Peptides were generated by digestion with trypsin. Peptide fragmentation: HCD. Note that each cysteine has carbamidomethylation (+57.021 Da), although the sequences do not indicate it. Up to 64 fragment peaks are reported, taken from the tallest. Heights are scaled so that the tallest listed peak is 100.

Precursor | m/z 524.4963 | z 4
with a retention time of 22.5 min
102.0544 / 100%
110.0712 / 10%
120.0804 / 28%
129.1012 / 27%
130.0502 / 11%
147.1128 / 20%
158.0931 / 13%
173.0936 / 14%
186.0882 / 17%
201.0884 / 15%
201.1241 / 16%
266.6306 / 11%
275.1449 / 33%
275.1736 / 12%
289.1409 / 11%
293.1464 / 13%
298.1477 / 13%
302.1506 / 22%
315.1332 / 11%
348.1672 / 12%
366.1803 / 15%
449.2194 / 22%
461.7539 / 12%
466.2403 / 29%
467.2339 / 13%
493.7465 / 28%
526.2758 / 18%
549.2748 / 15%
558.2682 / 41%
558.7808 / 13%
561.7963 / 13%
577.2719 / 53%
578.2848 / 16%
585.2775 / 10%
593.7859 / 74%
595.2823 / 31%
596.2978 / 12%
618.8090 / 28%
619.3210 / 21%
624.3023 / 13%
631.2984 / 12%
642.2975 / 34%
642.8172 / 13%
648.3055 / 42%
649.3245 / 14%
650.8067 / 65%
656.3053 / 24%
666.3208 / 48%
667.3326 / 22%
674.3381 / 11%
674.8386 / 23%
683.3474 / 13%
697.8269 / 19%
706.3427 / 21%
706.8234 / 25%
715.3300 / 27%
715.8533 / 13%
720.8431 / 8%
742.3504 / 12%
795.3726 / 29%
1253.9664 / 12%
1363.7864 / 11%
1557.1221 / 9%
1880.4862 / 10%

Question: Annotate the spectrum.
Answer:
147.1128 → y1 +K
275.1736 → y2 +Q
493.7465 → y7(2+)
558.2682 → y8(2+) +E
593.7859 → y9(2+) +A
650.8067 → y10(2+) +N
715.3300 → y11(2+) +E
577.2719 → y14(3+) +TQA
366.1803 → b3 +EVH
595.2823 → b5 +TQ
298.1477 → b5(2+)
666.3208 → b6 +A
795.3726 → b7 +E
129.1012 → y1-18
585.2775 → y9-17(2+)
618.8090 → y10-64(2+)
642.2975 → y10-17(2+)
706.8234 → y11-17(2+)
348.1672 → b3-18
449.2194 → b4-18
289.1409 → b5-18(2+)
648.3055 → b6-18
102.0544 → a1
201.1241 → a2
158.0931 → int(NA-28)
173.0936 → int(AE-28)
186.0882 → int(NA)
201.0884 → int(AE)
466.2403 → int(VHTQ)
110.0712 → immonium H
120.0804 → immonium F

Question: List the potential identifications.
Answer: EVHTQAENAEFM[+15.9949]RNFQK (almost certain)

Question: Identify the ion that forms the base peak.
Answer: The annotation at m/z 102.0544 is a1, which stands for the first residue (E), charge 1+, minus CO.

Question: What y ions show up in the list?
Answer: y1, y2, y7, y8, y9, y10, y11 and y14.

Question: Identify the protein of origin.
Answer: Heme oxygenase 1 (HMOX1, P09601), residues 23 to 39.